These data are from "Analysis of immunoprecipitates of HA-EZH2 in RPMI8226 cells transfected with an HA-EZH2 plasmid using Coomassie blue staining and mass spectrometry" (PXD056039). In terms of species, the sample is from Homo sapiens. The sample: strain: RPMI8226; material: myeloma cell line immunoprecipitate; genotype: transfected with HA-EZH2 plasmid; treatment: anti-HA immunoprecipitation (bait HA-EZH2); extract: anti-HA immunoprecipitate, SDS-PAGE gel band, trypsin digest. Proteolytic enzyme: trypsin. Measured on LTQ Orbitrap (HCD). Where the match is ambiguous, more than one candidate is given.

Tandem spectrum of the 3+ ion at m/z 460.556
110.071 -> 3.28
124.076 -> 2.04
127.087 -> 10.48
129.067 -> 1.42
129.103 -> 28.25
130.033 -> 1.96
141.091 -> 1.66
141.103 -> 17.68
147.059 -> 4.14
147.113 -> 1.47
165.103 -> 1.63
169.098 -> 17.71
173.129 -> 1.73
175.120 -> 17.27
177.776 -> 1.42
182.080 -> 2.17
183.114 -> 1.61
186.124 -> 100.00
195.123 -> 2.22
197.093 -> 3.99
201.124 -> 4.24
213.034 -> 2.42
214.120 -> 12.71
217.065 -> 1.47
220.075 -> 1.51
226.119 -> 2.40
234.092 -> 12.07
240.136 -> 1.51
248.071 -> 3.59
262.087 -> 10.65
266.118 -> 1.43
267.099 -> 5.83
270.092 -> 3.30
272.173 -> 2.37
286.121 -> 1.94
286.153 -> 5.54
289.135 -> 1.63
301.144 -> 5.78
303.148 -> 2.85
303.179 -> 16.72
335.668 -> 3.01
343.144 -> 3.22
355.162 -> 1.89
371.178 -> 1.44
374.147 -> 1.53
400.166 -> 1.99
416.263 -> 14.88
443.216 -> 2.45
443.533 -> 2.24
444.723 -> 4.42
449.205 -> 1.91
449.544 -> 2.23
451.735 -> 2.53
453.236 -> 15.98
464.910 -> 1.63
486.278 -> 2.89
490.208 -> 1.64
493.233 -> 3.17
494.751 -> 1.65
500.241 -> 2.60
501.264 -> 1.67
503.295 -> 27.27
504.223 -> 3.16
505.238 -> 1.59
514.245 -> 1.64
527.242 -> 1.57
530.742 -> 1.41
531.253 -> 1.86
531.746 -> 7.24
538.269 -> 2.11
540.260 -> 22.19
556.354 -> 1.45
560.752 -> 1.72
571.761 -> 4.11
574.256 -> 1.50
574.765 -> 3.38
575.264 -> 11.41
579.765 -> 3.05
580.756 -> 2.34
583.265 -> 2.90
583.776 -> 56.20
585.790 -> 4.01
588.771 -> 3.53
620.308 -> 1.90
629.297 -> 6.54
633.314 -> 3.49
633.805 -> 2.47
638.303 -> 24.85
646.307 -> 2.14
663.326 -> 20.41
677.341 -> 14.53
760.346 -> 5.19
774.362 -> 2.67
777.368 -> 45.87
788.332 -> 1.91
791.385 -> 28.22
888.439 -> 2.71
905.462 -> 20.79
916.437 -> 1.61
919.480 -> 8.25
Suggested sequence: NVSC[+71.0371]KNC[+57.0215]SIQR
Reliability: 0.90
Theoretical neutral mass: 1378.6446 Da | Intensity explained: 61% | Species: Homo sapiens | Neutral mass: 1378.646 Da
Fragment assignments:
173.129	int. SI-28
175.120	y1
183.114	int. SI-18
186.124	a2
197.093	b2-17
201.124	int. SI
214.120	b2
220.075	int. C[+57.0215]S-28
234.092	int. SC[+71.0371]-28
248.071	int. C[+57.0215]S
262.087	int. SC[+71.0371]
286.153	y2-17
303.148	int. C[+71.0371]K
303.179	y2
416.263	y3
444.723	y7-17^2+
453.236	y7^2+
490.208	int. KNC[+57.0215]S
503.295	y4
504.223	int. SC[+71.0371]KN
531.253	y8-18^2+
531.746	y8-17^2+
540.260	y8^2+
574.765	y9-18^2+
575.264	y9-17^2+
583.776	y9^2+
633.314	y10^2+
663.326	y5
760.346	y6-17
777.368	y6
888.439	y7-17
905.462	y7